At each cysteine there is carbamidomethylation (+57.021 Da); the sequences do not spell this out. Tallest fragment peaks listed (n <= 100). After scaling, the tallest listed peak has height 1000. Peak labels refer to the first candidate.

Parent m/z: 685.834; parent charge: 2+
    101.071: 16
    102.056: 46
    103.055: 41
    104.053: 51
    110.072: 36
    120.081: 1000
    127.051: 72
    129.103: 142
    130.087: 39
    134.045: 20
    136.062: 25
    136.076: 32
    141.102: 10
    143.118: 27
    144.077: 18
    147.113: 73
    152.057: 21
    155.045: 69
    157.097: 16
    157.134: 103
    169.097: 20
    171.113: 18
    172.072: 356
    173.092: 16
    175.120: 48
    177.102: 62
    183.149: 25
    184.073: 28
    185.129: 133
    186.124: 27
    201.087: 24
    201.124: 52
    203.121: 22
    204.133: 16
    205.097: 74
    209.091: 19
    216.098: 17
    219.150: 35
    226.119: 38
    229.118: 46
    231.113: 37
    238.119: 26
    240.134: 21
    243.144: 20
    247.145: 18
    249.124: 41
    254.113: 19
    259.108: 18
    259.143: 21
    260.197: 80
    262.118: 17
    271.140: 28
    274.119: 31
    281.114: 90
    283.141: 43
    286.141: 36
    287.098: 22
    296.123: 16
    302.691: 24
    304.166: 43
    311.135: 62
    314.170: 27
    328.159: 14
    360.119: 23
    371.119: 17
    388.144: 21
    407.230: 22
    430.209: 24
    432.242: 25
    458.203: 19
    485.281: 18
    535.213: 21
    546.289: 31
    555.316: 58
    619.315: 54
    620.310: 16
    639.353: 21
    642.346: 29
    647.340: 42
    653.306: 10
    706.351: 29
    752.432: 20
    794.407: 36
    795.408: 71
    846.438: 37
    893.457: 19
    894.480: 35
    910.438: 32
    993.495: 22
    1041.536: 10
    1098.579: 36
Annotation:
- immonium E, 102.06
- immonium M, 104.05
- immonium F, 120.08
- y1-H2O, 129.10
- y1-NH3, 130.09
- y1, 147.11
- a2, 157.13
- b2, 185.13
- y2, 260.20
- b3, 314.17
- y3, 407.23
- y5-CH4SO, 555.32
- y5, 619.32
- y6-CH4SO, 642.35
- y6, 706.35
- y8-CH4SO, 846.44
- y8, 910.44
Top hit: LAEFGFSPDM[Oxidation]IK
P(correct): 99%
Other candidates: -
Chemical formula: C63H95N13O19S; Explained intensity: 44%; Cleavages seen: 8 of 11; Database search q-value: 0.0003; Source protein: Elongation factor 3 (NCU07922, Q7S9Z6); Position in protein: 539-550; Organism: Neurospora crassa; Measured neutral mass: 1369.653 Da

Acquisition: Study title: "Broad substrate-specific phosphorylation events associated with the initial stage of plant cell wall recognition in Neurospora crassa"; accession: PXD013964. In terms of species, the sample is from Neurospora crassa. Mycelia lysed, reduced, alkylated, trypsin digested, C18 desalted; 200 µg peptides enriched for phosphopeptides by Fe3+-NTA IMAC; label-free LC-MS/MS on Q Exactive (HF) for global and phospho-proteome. Conditions of this sample: strain: FGSC 2489; genotype: wild type; medium: Vogel's salts, pre-grown on 2% sucrose; treatment: glucomannodextrins; dose: 2 mM; time: 2 minute; extract: IMAC phosphopeptide enrichment. Digest: trypsin.